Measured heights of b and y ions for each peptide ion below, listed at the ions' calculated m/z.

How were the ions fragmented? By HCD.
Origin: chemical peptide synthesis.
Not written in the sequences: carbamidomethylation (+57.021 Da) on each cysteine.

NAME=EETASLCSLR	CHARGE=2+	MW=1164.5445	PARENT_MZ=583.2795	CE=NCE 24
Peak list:
- 175.1190 7 <y1>
- 259.0925 22 <b2>
- 288.2030 5 <y2>
- 324.6785 1 <y5++>
- 360.1401 7 <b3>
- 375.2350 22 <y3>
- 403.7131 5 <y7++>
- 431.1772 2 <b4>
- 454.2369 14 <y8++>
- 518.2093 2 <b5>
- 518.7582 1 <y9++>
- 535.2657 61 <y4>
- 631.2933 1 <b6>
- 648.3497 44 <y5>
- 735.3818 100 <y6>
- 806.4189 34 <y7>
- 907.4666 51 <y8>
- 1036.5092 1 <y9>
$$$$

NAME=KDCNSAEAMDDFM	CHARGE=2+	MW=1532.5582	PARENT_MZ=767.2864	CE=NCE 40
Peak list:
- 150.0583 100 <y1>
- 244.1292 34 <b2>
- 297.1267 70 <y2>
- 338.6396 5 <b6++>
- 403.1609 7 <b7++>
- 404.1598 18 <b3>
- 518.2028 17 <b4>
- 605.2348 23 <b5>
- 676.2719 32 <b6>
- 805.3145 68 <b7>
- 876.3516 57 <b8>
- 1122.4191 8 <b10>
- 1237.4459 12 <b11>
$$$$

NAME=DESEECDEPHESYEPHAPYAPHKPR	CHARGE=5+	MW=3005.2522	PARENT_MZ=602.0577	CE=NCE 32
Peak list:
- 175.1190 7 <y1>
- 245.0768 100 <b2>
- 269.1664 5 <y4++>
- 272.1717 18 <y2>
- 317.6928 24 <y5++>
- 332.1089 12 <b3>
- 353.2114 5 <y6++>
- 391.8807 12 <y10+++>
- 400.2667 16 <y3>
- 424.2316 55 <y11+++>
- 434.7430 3 <y7++>
- 461.1514 2 <b4>
- 483.2694 63 <y8++>
- 518.7880 39 <y9++>
- 537.3256 10 <y4>
- 550.6110 3 <y14+++>
- 587.3174 15 <y10++>
- 593.6251 4 <y15+++>
- 634.3784 34 <y5>
- 635.8438 40 <y11++>
- 639.3115 14 <y16+++>
- 671.6624 36 <y17+++>
- 700.3651 2 <y12++>
- 705.4155 10 <y6>
- 714.6766 4 <y18+++>
- 750.2247 3 <b6>
- 753.0189 13 <y19+++>
- 781.8968 3 <y13++>
- 806.3624 21 <y20+++>
- 825.4128 12 <y14++>
- 849.3766 21 <y21+++>
- 868.4788 5 <y7>
- 889.9341 12 <y15++>
- 892.3908 2 <y22+++>
- 958.4636 5 <y16++>
- 965.5316 75 <y8>
- 1006.9899 10 <y17++>
- 1036.5687 16 <y9>
- 1173.6276 2 <y10>
$$$$

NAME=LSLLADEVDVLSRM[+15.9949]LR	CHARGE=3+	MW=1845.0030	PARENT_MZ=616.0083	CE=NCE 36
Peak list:
- 175.1190 16 <y1>
- 201.1234 35 <b2>
- 288.2030 4 <y2>
- 314.2074 14 <b3>
- 396.2314 1 <y6++>
- 427.2915 2 <b4>
- 435.2384 1 <y3>
- 445.7657 27 <y7++>
- 503.2791 2 <y8++>
- 552.8134 9 <y9++>
- 617.3347 23 <y10++>
- 674.8481 25 <y11++>
- 678.3716 100 <y5>
- 710.3666 71 <y12++>
- 766.9087 42 <y13++>
- 791.4556 42 <y6>
- 823.4507 18 <y14++>
- 866.9667 22 <y15++>
- 890.5240 2 <y7>
$$$$

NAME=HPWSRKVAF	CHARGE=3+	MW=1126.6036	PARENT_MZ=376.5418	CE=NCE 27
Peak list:
- 166.0863 47 <y1>
- 235.1190 13 <b2>
- 237.1234 10 <y2>
- 396.7168 4 <b6++>
- 446.2510 11 <b7++>
- 447.2532 11 <y7++>
- 481.7696 27 <b8++>
- 495.7796 100 <y8++>
- 620.3879 1 <y5>
- 707.4199 18 <y6>
- 893.4992 16 <y7>
$$$$

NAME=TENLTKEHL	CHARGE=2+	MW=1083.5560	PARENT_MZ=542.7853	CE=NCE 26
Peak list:
- 132.1019 4 <y1>
- 231.0975 87 <b2>
- 269.1608 20 <y2>
- 345.1405 42 <b3>
- 370.7187 2 <y6++>
- 398.2034 12 <y3>
- 427.7402 83 <y7++>
- 458.2245 13 <b4>
- 477.2380 67 <b8++>
- 492.2614 30 <y8++>
- 526.2984 20 <y4>
- 559.2722 7 <b5>
- 627.3461 73 <y5>
- 687.3672 2 <b6>
- 740.4301 29 <y6>
- 816.4098 12 <b7>
- 854.4730 100 <y7>
- 953.4687 8 <b8>
- 983.5156 3 <y8>
$$$$